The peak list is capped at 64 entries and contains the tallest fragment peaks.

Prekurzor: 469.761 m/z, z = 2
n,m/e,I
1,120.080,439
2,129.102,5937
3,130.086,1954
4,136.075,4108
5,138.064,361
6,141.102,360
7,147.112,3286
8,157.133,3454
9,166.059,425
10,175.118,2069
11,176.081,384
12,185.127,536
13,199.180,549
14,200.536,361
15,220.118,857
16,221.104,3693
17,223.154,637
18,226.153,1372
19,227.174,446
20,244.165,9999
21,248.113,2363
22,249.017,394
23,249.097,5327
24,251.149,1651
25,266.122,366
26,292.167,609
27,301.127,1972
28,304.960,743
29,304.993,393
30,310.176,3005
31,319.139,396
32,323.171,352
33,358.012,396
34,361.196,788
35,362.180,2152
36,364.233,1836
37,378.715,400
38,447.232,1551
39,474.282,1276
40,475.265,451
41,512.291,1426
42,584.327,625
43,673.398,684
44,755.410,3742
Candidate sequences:
- QHLLHYK (confidence 0.90)
Mods: none; Bonds covered: 4 of 6; Protein: RNA polymerase II-associated protein 1 (Rpap1, Q80TE0); Protein positions: 1364-1370; Organism: Mus musculus; Observed mass: 937.507 Da
Interpreted peaks:
- y1, 147.112
- y2, 310.176
- y3, 447.232
- y5, 673.398
- b2, 266.122
- y1-H2O, 129.102
- y1-NH3, 130.086
- b2-H2O, 248.113
- b2-NH3, 249.097
- b3-H2O, 361.196
- b3-NH3, 362.180
- b4-H2O, 474.282
- b4-NH3, 475.265
- internal-HLL, 364.233
- Imm-Y, 136.075

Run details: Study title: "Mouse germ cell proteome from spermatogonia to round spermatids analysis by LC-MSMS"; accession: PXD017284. Taxon: Mus musculus. enzyme=trypsin. The spectra come from Q Exactive HF, and fragmentation was by HCD.